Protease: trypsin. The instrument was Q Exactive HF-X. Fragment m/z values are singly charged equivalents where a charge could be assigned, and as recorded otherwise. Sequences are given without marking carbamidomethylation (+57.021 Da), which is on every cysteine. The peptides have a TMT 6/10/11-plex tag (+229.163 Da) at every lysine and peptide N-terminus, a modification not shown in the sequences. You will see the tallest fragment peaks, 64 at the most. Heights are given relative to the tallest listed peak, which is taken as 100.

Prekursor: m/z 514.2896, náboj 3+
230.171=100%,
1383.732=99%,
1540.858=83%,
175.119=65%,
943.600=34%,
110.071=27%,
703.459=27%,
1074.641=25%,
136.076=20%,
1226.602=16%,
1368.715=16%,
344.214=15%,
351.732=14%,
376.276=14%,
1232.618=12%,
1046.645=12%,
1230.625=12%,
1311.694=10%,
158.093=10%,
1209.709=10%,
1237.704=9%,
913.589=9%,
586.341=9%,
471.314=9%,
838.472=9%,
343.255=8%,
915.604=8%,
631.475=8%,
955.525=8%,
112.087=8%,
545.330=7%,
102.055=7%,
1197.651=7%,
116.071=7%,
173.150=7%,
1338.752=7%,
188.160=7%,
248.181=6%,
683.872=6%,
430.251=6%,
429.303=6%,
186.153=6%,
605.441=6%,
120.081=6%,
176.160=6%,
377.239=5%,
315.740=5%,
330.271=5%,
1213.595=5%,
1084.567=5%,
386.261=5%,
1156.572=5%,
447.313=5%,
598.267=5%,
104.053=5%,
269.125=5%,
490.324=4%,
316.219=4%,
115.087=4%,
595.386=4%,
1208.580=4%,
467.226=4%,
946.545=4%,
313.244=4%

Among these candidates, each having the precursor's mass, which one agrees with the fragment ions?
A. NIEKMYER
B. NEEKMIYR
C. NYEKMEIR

Select A (NIEKMYER). Matching the b and y ions to the spectrum gives 12 for A, 4 for B and 4 for C.

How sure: high, 99%
Peak annotations:
175.12,y1
467.23,y3
598.27,y4
955.53,y5
1084.57,y6
1197.65,y7
344.21,b1
586.34,b3
943.60,b4
1074.64,b5
1237.70,b6
683.87,b7^2+
158.09,y1-NH3
316.22,a1
429.30,a2
915.60,a4
1046.65,a5
1209.71,a6
1540.86,p
102.06,immonium E
104.05,immonium M
112.09,immonium R-NH3
136.08,immonium Y
230.17,cleaved tag